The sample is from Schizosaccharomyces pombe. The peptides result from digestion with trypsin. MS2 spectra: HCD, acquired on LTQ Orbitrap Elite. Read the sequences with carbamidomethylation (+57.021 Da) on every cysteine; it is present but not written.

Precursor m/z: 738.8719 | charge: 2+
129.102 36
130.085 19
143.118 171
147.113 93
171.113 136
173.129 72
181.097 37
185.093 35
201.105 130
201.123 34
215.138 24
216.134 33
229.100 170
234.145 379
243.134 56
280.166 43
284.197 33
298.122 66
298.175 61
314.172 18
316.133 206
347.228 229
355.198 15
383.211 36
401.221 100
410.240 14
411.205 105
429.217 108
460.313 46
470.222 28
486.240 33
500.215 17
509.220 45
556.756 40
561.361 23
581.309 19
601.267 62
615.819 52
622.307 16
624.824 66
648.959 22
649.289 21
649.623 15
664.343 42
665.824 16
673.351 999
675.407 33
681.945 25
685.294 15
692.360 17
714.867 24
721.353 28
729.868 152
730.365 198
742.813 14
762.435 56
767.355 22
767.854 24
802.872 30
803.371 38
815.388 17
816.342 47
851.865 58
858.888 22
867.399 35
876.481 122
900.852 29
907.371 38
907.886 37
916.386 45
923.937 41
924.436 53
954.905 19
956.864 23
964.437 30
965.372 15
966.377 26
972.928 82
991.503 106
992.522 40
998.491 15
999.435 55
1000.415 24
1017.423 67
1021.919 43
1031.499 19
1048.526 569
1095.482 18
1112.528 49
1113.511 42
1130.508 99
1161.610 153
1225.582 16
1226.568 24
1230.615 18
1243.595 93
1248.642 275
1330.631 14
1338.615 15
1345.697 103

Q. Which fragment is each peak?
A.
m/z 147.113: y1
m/z 234.145: y2
m/z 347.228: y3
m/z 460.313: y4
m/z 561.361: y5
m/z 675.407: y6
m/z 762.435: y7
m/z 876.481: y8
m/z 991.503: y9
m/z 1048.526: y10
m/z 1161.610: y11
m/z 581.309: y11²⁺
m/z 1248.642: y12
m/z 624.824: y12²⁺
m/z 1345.697: y13
m/z 673.351: y13²⁺
m/z 229.100: b2
m/z 316.133: b3
m/z 429.217: b4
m/z 486.240: b5
m/z 601.267: b6
m/z 916.386: b9
m/z 1017.423: b10
m/z 1130.508: b11
m/z 1243.595: b12
m/z 1330.631: b13
m/z 129.102: y1-H2O
m/z 130.085: y1-NH3
m/z 216.134: y2-H2O
m/z 1031.499: y10-NH3
m/z 615.819: y12-H2O²⁺
m/z 664.343: y13-H2O²⁺
m/z 298.122: b3-H2O
m/z 411.205: b4-H2O
m/z 1225.582: b12-H2O
m/z 1226.568: b12-NH3
m/z 201.105: a2
m/z 401.221: a4
m/z 729.868: prec-H2O²⁺
m/z 730.365: prec-NH3²⁺
m/z 143.118: internal LG-CO
m/z 171.113: internal LG
m/z 173.129: internal SL-CO
m/z 185.093: internal PS
m/z 201.123: internal SL
m/z 215.138: internal TI
m/z 280.166: internal PSL-H2O
m/z 298.175: internal PSL
m/z 355.198: internal PSLG
m/z 470.222: internal PSLGD

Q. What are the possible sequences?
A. MPSLGDNSNTIISK
How sure: 99%

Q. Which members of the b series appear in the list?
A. b2, b3, b4, b5, b6, b9, b10, b11, b12 and b13.